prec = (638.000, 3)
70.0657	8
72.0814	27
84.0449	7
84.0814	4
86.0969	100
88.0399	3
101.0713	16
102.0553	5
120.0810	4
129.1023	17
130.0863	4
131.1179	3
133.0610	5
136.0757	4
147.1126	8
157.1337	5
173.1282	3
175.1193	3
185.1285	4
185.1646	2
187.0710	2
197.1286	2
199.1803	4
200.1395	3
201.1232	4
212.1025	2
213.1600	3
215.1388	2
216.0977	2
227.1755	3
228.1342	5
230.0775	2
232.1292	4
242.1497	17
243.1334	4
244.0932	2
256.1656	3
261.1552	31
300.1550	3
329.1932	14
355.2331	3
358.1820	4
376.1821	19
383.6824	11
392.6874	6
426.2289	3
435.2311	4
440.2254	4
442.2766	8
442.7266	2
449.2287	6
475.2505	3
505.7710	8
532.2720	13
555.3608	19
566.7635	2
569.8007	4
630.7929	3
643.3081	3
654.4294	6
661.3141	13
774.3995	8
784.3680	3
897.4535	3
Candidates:
* NSRPNQSLLQIEGVDNK | 99%
Modified residues: none
Chemical formula: C79H134N26O29
Monoisotopic mass: 1910.9810 Da
Intensity explained: 78%
Bonds covered: 11 of 16
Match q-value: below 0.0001
Source protein: Large subunit ribosomal protein L33-b (CNAG_05800, J9VU28)
Position in protein: 20-36
Species: Cryptococcus neoformans
Residues the ladder does not order: N1-R3, P4-S7
Fragment ions:
86.0969	immonium L/I
261.1552	y2
72.0814	immonium V
376.1821	y3
129.1023	y1-H2O
242.1497	int(LQ)
101.0713	immonium Q
661.3141	y6
532.2720	y5
383.6824	b7-H2O^2+
774.3995	y7
147.1126	y1
505.7710	b9^2+
70.0657	immonium P
84.0449	immonium E-H2O
392.6874	b7^2+
449.2287	b8^2+
102.0553	immonium E
201.1232	int(SL)
84.0814	immonium K-NH3
243.1334	int(IE)
358.1820	b3
130.0863	y1-NH3
569.8007	b10^2+
199.1803	int(LL-CO)
440.2254	b8-H2O^2+
227.1755	int(LL)
355.2331	int(LLQ)
173.1282	int(SL-CO)
475.2505	y4
300.1550	int(IEG)
897.4535	b8
784.3680	b7
643.3081	y6-H2O
88.0399	immonium D
442.7266	y8-H2O^2+
216.0977	int(QS)
187.0710	int(EG)
230.0775	int(DN)
212.1025	int(PN)
215.1388	int(IE-CO)

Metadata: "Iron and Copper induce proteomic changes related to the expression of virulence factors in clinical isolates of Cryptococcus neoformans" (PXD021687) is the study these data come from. Sample from Cryptococcus neoformans VNI. Proteolytic enzyme: trypsin. What were the spectra measured on? Q Exactive HF.